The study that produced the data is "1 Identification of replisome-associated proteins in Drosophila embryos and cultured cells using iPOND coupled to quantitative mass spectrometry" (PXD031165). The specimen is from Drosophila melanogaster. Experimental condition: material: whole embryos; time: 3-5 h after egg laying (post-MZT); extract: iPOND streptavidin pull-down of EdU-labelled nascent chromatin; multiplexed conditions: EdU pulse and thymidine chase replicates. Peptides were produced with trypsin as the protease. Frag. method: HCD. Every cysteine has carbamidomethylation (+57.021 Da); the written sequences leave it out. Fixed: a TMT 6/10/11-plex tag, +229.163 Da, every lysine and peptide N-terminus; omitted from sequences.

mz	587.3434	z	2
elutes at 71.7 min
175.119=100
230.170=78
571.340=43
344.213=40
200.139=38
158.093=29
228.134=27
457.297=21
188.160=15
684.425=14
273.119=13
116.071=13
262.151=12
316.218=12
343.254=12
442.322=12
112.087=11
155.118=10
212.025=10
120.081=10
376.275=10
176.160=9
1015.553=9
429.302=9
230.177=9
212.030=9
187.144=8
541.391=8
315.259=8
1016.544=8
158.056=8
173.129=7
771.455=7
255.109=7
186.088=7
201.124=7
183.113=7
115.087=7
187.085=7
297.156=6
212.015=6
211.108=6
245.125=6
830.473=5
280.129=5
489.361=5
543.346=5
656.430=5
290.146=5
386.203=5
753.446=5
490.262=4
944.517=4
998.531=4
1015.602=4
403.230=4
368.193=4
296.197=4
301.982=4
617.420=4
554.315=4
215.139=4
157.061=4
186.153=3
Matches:
1. NLNLSLDR 0.99
Theoretical neutral mass: 1172.6716 Da | Error: +0.5 ppm | Matched intensity: 64% | Bonds covered: 7 of 7 | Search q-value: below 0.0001 | Protein: Origin recognition complex subunit 1 (Orc1, O16810) | Taxon: Drosophila melanogaster | Order taken from the database: none
Ions assigned: 175.12 y1 | 230.17 intact tag | 571.34 b3 | 344.21 b1 | 200.14 internal LN-28 | 158.09 y1-17 | 228.13 internal LN | 457.30 b2 | 684.43 b4 | 273.12 y2-17 | 316.22 a1 | 112.09 imm. R-17 | 429.30 a2 | 173.13 internal LS-28 | 771.46 b5 | 201.12 internal LS | 183.11 internal LS-18 | 830.47 y7 | 543.35 a3 | 656.43 a4 | 290.15 y2 | 386.20 y3-17 | 753.45 b5-18 | 490.26 y4 | 403.23 y3 | 554.32 b3-17